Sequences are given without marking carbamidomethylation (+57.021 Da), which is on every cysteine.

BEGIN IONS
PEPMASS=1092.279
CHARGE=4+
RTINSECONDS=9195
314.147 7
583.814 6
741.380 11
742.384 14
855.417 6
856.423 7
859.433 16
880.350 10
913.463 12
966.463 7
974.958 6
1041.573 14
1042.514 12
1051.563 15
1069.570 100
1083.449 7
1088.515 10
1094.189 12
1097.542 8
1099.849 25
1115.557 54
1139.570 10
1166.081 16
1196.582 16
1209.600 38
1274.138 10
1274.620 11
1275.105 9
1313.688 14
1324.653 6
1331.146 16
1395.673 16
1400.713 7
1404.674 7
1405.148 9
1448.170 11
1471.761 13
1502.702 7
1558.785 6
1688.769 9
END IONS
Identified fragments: y(8)+ (913.463); y(9)+ +E (1042.514); y(10)+ +P (1139.570); y(11)+ +G (1196.582); y(12)+ +Q (1324.653); y(13)+ +A (1395.673); y(21)++ (1115.557); y(22)++ +T (1166.081); y(23)++ +S (1209.600); y(24)++ +E (1274.138); y(25)++ +N (1331.146); y(26)++ +M(ox) (1404.674); y(27)++ +S (1448.170); y(31)+++ (1099.849); b(7)+ (859.433); b(9)+ +PI (1069.570); b(10)++ +P (583.814); b(11)+ +F (1313.688); b(12)+ +S (1400.713); b(13)+ +A (1471.761); b(14)+ +S (1558.785); b(17)++ +M(ox)NE (974.958); b(9)-H2O+ (1051.563); b(15)-NH3+ (1688.769); b(17)-NH3++ (966.463); a(9)+ (1041.573)
Candidates:
#1 EALPRYEPIPFSASM(ox)NESTPTGITDHIAQGPEPNLEESPK (90%)
Molecular formula: C190H293N49O67S | Calculated monoisotopic mass: 4365.0747 Da | Matched intensity: 78% | Backbone bonds with an ion: 18 of 39 | Precursor neutral mass: 4365.087 Da

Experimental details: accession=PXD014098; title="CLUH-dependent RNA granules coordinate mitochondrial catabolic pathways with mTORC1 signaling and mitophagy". Taxonomy: Mus musculus. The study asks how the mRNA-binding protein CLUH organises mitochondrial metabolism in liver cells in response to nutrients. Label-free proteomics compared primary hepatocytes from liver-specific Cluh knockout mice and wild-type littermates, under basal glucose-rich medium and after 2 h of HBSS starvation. Conditions of this sample: material: primary hepatocytes; genotype: liver-specific Cluh knockout. Proteins were digested with trypsin. Precursors were fragmented using HCD; instrument: Q Exactive.